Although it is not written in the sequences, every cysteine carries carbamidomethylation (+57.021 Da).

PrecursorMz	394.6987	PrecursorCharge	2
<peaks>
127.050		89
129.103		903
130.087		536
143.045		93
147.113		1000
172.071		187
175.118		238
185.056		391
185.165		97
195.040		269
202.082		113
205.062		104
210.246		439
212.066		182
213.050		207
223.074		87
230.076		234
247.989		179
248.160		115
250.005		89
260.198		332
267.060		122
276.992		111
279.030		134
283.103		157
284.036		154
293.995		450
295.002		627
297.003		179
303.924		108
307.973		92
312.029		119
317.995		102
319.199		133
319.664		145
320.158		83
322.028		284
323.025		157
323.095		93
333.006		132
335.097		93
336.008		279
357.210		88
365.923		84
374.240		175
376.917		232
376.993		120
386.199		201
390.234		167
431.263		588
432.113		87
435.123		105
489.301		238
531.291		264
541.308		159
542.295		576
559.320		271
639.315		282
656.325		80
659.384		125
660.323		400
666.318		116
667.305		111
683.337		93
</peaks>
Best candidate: DNQGNLK, 0.98
Formula: C31H53N11O13
Theoretical neutral mass: 787.3824 Da
Precursor error: +0.5 ppm
Precursor neutral mass: 787.383 Da
Residues whose order the peaks leave open: D1-N2
Annotated peaks: 129.103 is y(1)-H2O, 130.087 is y(1)-NH3, 147.113 is y(1), 202.082 is a(2), 212.066 is b(2)-H2O, 213.050 is b(2)-NH3, 230.076 is b(2), 260.198 is y(2), 357.210 is y(3)-NH3, 374.240 is y(3), 431.263 is y(4), 542.295 is y(5)-NH3, 559.320 is y(5)

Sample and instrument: The sample was prepared from Homo sapiens. Protease: trypsin. Fragment spectra were generated by HCD and measured on LTQ Orbitrap.